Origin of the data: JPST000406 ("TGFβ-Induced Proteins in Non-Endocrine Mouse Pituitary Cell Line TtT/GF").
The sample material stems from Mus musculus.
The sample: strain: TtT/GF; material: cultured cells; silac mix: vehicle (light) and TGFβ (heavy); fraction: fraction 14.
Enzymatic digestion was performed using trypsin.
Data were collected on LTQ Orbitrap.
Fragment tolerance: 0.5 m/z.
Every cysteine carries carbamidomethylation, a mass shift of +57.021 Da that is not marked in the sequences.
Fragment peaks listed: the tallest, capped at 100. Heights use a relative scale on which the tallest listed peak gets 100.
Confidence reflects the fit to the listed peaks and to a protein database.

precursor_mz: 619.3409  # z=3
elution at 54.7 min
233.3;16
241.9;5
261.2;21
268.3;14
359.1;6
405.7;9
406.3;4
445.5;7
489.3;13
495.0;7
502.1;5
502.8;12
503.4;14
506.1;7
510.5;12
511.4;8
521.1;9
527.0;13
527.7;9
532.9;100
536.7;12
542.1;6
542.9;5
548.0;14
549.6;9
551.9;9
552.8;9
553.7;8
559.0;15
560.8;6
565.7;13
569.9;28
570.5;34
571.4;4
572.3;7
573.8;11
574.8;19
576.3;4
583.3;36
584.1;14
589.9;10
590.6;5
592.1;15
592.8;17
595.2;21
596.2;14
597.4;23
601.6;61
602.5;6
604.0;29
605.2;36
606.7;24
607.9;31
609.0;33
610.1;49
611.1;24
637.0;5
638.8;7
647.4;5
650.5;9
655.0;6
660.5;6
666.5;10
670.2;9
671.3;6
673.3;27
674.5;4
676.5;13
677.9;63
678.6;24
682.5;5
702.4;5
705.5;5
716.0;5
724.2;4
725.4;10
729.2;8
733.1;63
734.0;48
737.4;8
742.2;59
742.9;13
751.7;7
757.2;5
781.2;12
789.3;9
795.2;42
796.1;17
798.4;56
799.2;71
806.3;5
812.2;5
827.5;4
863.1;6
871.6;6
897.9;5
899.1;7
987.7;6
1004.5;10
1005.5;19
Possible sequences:
  FIIQSEK(+6)PPHYLESR(+6)	high
Mods: a heavy SILAC label on K7 and a heavy SILAC label on R15 | Elemental formula: C73[13C]12H130N22O24 | Theoretical neutral mass: 1855.0031 Da | Bonds covered: 8 of 14 | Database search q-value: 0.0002 | Species: Mus musculus | Stretches of unproven order: F1-I2, S5-E6, P8-H10, L12-E13, S14-R15
Interpreted peaks:
  261.2 b2
  268.3 y2
  502.8 y8^2+
  510.5 y4
  532.9 y13^3+
  569.9 y9^2+
  572.3 b5-NH3
  583.3 b10-H2O^2+
  673.3 y5
  677.9 y11^2+
  742.2 y12^2+
  795.2 b13^2+
  798.4 y13^2+
  1004.5 y8